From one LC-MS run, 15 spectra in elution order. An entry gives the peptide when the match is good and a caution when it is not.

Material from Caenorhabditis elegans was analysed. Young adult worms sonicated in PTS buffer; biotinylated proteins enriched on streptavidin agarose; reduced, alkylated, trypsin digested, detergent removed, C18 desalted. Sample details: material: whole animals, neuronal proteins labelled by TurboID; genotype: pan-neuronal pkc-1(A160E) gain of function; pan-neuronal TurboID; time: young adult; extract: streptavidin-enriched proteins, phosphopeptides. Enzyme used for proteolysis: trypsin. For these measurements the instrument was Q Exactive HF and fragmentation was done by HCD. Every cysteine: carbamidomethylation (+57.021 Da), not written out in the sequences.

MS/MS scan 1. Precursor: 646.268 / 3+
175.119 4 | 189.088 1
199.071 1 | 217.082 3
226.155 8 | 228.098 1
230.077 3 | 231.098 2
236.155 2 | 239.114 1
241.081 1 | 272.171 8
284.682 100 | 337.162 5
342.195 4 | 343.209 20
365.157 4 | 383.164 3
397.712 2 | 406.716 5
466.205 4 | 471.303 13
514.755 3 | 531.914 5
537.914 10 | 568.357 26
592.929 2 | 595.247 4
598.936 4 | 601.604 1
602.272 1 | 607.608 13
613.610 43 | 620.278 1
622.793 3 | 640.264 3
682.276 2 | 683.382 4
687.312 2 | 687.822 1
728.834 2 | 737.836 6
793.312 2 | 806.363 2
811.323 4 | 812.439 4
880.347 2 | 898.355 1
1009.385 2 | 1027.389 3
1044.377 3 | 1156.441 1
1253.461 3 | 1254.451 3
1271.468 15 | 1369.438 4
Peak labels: {"y1+ +R": 175.119, "y2+ +P": 272.171, "y3+ +A": 343.209, "y4+ +K": 471.303, "y4++": 236.155, "y5+ +P": 568.357, "y5++": 284.682, "y6+ +D": 683.382, "y6++": 342.195, "y7++ +E": 406.716, "y9++ +SE": 514.755, "y11++ +SE": 622.793, "y12++ +E": 687.312, "y13++ +T": 737.836, "y14++ +H": 806.363, "y14+++": 537.914, "b12+": 1369.438, "y7-H2O++": 397.712, "y13-H2O++": 728.834, "b3-H3PO4+": 228.098, "b4-H3PO4+": 365.157, "b5-H3PO4+": 466.205, "b6-H3PO4+": 595.247, "b7-H3PO4+": 682.276, "b8-H3PO4+": 811.323, "b9-H3PO4+": 898.355, "b10-H3PO4+": 1027.389, "b11-H3PO4+": 1156.441, "b12-H3PO4+": 1271.468, "precursor-H3PO4+++": 613.610, "precursor-H2O+++": 640.264, "int(ES-CO)": 189.088, "int(ES-H2O)": 199.071, "int(ES)": 217.082, "int(PK)": 226.155, "int(TE)": 231.098, "int(TH)": 239.114}
Call: S[Phospho]GTHTESESEEDPKAPR - 0.60; alternatively SGT[Phospho]HTESESEEDPKAPR - 0.35
Too few site-determining ions to place the modification firmly.

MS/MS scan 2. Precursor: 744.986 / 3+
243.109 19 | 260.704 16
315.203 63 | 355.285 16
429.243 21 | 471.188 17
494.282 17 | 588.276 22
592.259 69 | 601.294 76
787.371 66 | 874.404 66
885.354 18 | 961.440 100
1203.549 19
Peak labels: {"y3+ +PAK": 315.203, "y4+ +N": 429.243, "y6+ +GD": 601.294, "y7+ +W": 787.371, "y8+ +S": 874.404, "y9+ +S": 961.440, "y11+ +NQ": 1203.549, "b5-H3PO4+": 592.259, "b8-H2O++": 471.188, "int(NQ)": 243.109}
Call: KRS[Phospho]AS[Phospho]PATANQSSWGDNPAK - 0.85

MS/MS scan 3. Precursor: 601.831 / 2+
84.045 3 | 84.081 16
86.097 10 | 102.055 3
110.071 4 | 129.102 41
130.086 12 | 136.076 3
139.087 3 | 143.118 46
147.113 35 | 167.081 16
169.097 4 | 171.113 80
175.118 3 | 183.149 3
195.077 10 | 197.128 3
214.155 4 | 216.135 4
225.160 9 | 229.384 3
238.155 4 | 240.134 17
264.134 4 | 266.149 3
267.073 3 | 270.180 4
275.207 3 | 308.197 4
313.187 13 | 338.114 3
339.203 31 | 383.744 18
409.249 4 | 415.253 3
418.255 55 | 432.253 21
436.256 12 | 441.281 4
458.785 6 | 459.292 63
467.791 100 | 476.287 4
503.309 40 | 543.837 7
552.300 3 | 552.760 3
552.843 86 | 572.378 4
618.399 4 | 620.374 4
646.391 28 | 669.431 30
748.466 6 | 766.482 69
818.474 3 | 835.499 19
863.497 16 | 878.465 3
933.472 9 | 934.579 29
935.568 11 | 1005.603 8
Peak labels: {"y1+ +K": 147.113, "y2+ +K": 275.207, "y4+ +PS": 459.292, "y5+ +L": 572.378, "y6+ +P": 669.431, "y7+ +P": 766.482, "y7++": 383.744, "y8+ +S[Phospho]": 933.472, "y10++ +AV": 552.300, "b2+ +VA": 171.113, "b3+ +V": 270.180, "y1-H2O+": 129.102, "y1-NH3+": 130.086, "y4-H2O+": 441.281, "y7-H2O+": 748.466, "y8-H3PO4+": 835.499, "y8-H3PO4++": 418.255, "y9-H3PO4+": 934.579, "y9-H3PO4++": 467.791, "y10-H3PO4+": 1005.603, "y10-H3PO4++": 503.309, "b4-H3PO4+": 339.203, "b5-H3PO4+": 436.256, "b7-H3PO4+": 646.391, "a2+": 143.118, "precursor-H3PO4++": 552.843, "int(SK)": 216.135, "int(VS[Phospho])": 267.073, "int(PPL)": 308.197, "int(PSK)": 313.187, "int(AVS[Phospho])": 338.114, "int(PPLPSK)": 620.374, "Imm-K-NH3": 84.081, "Imm-L/I": 86.097}
Call: VAVS[Phospho]PPLPSKK - 0.99

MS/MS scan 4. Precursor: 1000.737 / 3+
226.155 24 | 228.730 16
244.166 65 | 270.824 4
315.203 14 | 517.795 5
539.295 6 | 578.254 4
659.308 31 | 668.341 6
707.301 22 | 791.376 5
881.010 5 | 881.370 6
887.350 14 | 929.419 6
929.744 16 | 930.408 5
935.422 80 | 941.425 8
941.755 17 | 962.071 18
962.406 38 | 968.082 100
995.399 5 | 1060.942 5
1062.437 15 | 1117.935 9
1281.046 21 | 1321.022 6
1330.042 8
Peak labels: {"y2+ +PK": 244.166, "y3+ +A": 315.203, "y5+ +SH": 539.295, "y6+ +E": 668.341, "b4+": 578.254, "b5+ +E": 707.301, "b8+ +PEE": 1062.437, "b10++ +VR": 659.308, "y2-H2O+": 226.155, "y8-NH3+": 881.370, "b23-H3PO4++": 1330.042, "precursor-H3PO4+++": 968.082}
Call: ERYEEPEEVRPPS[Phospho]GS[Phospho]EADDESHAPK - 0.85

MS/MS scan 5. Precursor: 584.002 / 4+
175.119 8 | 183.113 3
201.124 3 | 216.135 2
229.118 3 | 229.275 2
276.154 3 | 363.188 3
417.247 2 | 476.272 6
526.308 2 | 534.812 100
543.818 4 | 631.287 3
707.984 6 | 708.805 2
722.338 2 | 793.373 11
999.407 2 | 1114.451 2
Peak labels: {"y2+ +EK": 276.154, "y3+ +S": 363.188, "y4+ +I": 476.272, "y6+ +MD": 722.338, "y7+ +A": 793.373, "b2+ +LD": 229.118, "a2+": 201.124}
Call: LDDVREGS[Phospho]EEDSKAMDISEK - 0.45; alternatively LDDVREGSEEDS[Phospho]KAMDISEK - 0.45
Too few site-determining ions to place the modification firmly.

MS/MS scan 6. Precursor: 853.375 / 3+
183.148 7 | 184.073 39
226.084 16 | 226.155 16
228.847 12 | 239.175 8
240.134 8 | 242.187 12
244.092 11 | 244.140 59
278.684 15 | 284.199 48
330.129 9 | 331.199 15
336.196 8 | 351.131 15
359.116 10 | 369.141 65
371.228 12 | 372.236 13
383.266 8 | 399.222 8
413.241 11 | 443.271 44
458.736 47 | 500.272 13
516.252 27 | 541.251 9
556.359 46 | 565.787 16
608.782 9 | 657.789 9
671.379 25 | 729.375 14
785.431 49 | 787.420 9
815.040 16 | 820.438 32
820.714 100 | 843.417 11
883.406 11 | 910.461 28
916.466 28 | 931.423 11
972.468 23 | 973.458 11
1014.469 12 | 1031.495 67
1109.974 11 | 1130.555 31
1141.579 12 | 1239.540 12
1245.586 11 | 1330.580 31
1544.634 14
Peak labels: {"y4+": 541.251, "y7+ +NDI": 883.406, "b2+ +KL": 242.187, "b3+ +E": 371.228, "b4+ +E": 500.272, "b6+ +TQ": 729.375, "b7+ +N": 843.417, "b8+ +E": 972.468, "b11+ +NED": 1330.580, "y2-H3PO4+": 244.140, "y3-H3PO4+": 372.236, "y4-H3PO4+": 443.271, "y5-H3PO4+": 556.359, "y5-H3PO4++": 278.684, "y6-H3PO4+": 671.379, "y6-H3PO4++": 336.196, "y7-H3PO4+": 785.431, "y8-H3PO4+": 916.466, "y8-H3PO4++": 458.736, "y9-H3PO4+": 1031.495, "y9-H3PO4++": 516.252, "y10-H3PO4+": 1130.555, "y10-H3PO4++": 565.787, "y11-H3PO4+": 1245.586, "y19-H3PO4++": 1109.974, "precursor-H3PO4+++": 820.714, "int(NE-H2O)": 226.084, "int(NE)": 244.092, "int(DVD)": 330.129}
Call: KLEETQNENEDVDMNDIAKS[Phospho]R - 0.99

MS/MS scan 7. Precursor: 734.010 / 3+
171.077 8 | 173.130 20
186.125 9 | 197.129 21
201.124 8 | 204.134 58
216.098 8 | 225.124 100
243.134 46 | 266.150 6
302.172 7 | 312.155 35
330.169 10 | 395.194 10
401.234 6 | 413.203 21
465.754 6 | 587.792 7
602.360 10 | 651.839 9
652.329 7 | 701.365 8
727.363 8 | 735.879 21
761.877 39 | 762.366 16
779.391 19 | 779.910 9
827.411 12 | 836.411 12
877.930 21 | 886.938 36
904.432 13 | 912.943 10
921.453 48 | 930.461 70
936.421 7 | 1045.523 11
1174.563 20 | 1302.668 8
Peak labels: {"y2+ +GK": 204.134, "y5+ +RIE": 602.360, "y7++ +AQ": 401.234, "y8++ +E": 465.754, "y9+ +D": 1045.523, "y10+ +E": 1174.563, "y10++": 587.792, "y11+ +K": 1302.668, "y11++": 651.839, "y12++ +V": 701.365, "b2+ +[Acetyl]-SL": 243.134, "b3+ +S": 330.169, "y2-H2O+": 186.125, "y13-H3PO4++": 735.879, "y14-H3PO4++": 779.391, "y15-H3PO4++": 836.411, "y16-H3PO4++": 886.938, "y17-H3PO4++": 930.461, "b2-H2O+": 225.124, "b3-H2O+": 312.155, "b4-H2O+": 413.203, "a3+": 302.172, "int(LS-CO)": 173.130, "int(LS)": 201.124, "int(TN)": 216.098}
Call: [Acetyl]-SLSTNSS[Phospho]VKEDEAQRIEGK - 0.95

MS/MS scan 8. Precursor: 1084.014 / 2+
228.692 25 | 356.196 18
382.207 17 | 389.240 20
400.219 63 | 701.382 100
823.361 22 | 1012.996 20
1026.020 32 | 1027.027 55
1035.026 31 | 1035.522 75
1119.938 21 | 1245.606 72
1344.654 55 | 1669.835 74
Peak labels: {"y3+ +LEK": 389.240, "y6+ +PTN": 701.382, "y11+": 1245.606, "y12+ +V": 1344.654, "y15+ +PLD": 1669.835, "b7+": 823.361, "b4-H3PO4+": 400.219, "precursor-H3PO4++": 1035.026}
Call: KTST[Phospho]PLDVGTEQEPTNLEK - 0.60; alternatively KT[Phospho]STPLDVGTEQEPTNLEK - 0.20; alternatively KTS[Phospho]TPLDVGTEQEPTNLEK - 0.10
Too few site-determining ions to place the modification firmly.

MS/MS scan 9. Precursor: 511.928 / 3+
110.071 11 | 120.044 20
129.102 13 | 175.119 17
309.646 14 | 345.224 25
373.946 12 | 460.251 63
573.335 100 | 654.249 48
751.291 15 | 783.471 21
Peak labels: {"y1+ +R": 175.119, "y3+ +VA": 345.224, "y4+ +D": 460.251, "y5+ +I": 573.335, "y7+ +PI": 783.471, "b5+": 654.249}
Call: KTS[Phospho]QEPPIIDVAR - 0.55; alternatively KT[Phospho]SQEPPIIDVAR - 0.45
Too few site-determining ions to place the modification firmly.

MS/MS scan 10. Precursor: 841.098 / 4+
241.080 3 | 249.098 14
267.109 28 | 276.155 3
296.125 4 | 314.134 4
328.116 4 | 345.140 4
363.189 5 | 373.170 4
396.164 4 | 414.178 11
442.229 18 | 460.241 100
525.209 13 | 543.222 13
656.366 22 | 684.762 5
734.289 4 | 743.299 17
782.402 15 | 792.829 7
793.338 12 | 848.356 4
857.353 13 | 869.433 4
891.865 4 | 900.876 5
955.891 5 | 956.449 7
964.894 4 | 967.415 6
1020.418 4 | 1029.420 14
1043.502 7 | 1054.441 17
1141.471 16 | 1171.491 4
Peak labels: {"y2+ +EK": 276.155, "y3+ +S": 363.189, "y4+ +P": 460.241, "y6+ +PV": 656.366, "y9+ +SGS[Phospho]": 967.415, "y10+ +S": 1054.441, "y11+ +S": 1141.471, "b2+ +EH": 267.109, "b3+ +F": 414.178, "b4+ +E": 543.222, "b12++": 743.299, "b13++ +V": 792.829, "b14++ +E": 857.353, "b15++ +S": 900.876, "b16++ +Q": 964.894, "b17++ +E": 1029.420, "y4-H2O+": 442.229, "y8-H3PO4+": 782.402, "y9-H3PO4+": 869.433, "y11-H3PO4+": 1043.502, "b2-H2O+": 249.098, "b3-H2O+": 396.164, "b4-H2O+": 525.209, "b11-H2O++": 684.762, "b12-H2O++": 734.289, "b14-H2O++": 848.356, "b15-H2O++": 891.865, "b16-H2O++": 955.891, "b17-H2O++": 1020.418, "int(PSE-H2O)": 296.125, "int(PSE)": 314.134, "int(ESQ)": 345.140}
Call: EHFEPEDDHSYVVESQEYSSSGS[Phospho]PVPSEK - 0.95

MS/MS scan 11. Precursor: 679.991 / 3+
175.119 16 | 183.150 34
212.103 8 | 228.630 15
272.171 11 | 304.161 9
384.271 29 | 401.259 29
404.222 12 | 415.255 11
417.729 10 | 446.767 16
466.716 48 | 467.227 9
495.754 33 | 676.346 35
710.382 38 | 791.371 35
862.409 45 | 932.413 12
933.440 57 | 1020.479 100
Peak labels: {"y1+ +R": 175.119, "y2+ +E": 304.161, "y5+ +CLV": 676.346, "y6+ +D": 791.371, "y7+ +A": 862.409, "y8+ +A": 933.440, "y8++": 467.227, "y9+ +S": 1020.479, "b3+ +VKR": 384.271, "b6-H3PO4+": 710.382, "b7-H3PO4++": 404.222}
Call: VKRPCS[Phospho]PISAADCLVER - 0.99

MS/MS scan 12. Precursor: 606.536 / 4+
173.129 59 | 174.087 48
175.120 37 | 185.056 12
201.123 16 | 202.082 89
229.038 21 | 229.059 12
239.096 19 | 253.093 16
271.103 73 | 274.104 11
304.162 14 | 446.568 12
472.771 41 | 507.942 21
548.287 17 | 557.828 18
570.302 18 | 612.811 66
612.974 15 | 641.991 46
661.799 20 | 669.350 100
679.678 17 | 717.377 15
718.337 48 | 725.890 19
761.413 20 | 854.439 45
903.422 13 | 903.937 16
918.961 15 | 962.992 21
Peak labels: {"y1+ +R": 175.120, "y2+ +E": 304.162, "y10++": 661.799, "y11++ +I": 718.337, "y15++": 903.422, "b2+ +NS": 202.082, "y9-H3PO4++": 548.287, "y10-H3PO4++": 612.811, "y11-H3PO4++": 669.350, "y12-H3PO4++": 725.890, "y13-H3PO4++": 761.413, "y15-H3PO4++": 854.439, "y16-H3PO4++": 918.961, "b2-NH3+": 185.056, "b3-H2O+": 271.103, "a2+": 174.087, "int(SL-CO)": 173.129, "int(SL)": 201.123, "int(SEG)": 274.104}
Call: NSSLSEGEALIES[Phospho]RPPSREER - 0.50; alternatively NSSLSEGEALIESRPPS[Phospho]REER - 0.50
Too few site-determining ions to place the modification firmly.

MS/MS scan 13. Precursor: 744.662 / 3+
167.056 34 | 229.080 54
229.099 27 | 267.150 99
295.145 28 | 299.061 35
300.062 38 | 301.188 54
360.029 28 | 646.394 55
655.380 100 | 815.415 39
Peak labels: {"y3+ +PGK": 301.188, "y7+": 655.380, "y8+ +C": 815.415, "b2+ +FF": 295.145, "a2+": 267.150}
Call: FFSDSQSSS[Phospho]PPAVCPVSAPGK - 0.30; alternatively FFSDSQSS[Phospho]SPPAVCPVSAPGK - 0.10; alternatively FFSDSQS[Phospho]SSPPAVCPVSAPGK - 0.05; alternatively FFSDS[Phospho]QSSSPPAVCPVSAPGK - 0.05
Too few site-determining ions to place the modification firmly.

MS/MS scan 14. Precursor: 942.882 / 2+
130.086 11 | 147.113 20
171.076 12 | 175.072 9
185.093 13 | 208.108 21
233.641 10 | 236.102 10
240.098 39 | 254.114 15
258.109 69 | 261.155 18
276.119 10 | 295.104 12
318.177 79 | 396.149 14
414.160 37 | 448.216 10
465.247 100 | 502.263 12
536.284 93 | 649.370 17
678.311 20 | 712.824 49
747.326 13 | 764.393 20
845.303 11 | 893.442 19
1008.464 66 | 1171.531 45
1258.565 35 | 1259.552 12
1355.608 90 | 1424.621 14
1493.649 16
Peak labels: {"y1+ +K": 147.113, "y2+ +N": 261.155, "y3+ +G": 318.177, "y4+ +F": 465.247, "y5+ +A": 536.284, "y6+ +I": 649.370, "y7+ +D": 764.393, "y8+ +E": 893.442, "y9+ +D": 1008.464, "y10+ +Y": 1171.531, "y11+ +S": 1258.565, "y12+ +P": 1355.608, "y12++": 678.311, "b2+ +SS": 175.072, "b3+ +T": 276.119, "y1-NH3+": 130.086, "y4-NH3+": 448.216, "y13-H3PO4+": 1424.621, "y13-H3PO4++": 712.824, "b3-H2O+": 258.109, "int(PS)": 185.093}
Call: SSTSS[Phospho]PSYDEDIAFGNK - 0.95

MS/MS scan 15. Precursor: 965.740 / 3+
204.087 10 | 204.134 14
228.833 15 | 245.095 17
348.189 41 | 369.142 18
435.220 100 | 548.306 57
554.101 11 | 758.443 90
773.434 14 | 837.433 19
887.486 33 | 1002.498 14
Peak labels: {"y2+ +GK": 204.134, "y4+ +GS": 348.189, "y5+ +S": 435.220, "y6+ +L": 548.306, "y8+ +PL": 758.443, "y9+ +E": 887.486, "b2+ +M[Oxidation]P": 245.095, "b7+": 837.433, "b7-CH4SO+": 773.434}
Call: M[Oxidation]PTQLLHPTGDDES[Phospho]DCDEPLLSGSGK - 0.55; alternatively M[Oxidation]PTQLLHPT[Phospho]GDDESDCDEPLLSGSGK - 0.35
Too few site-determining ions to place the modification firmly.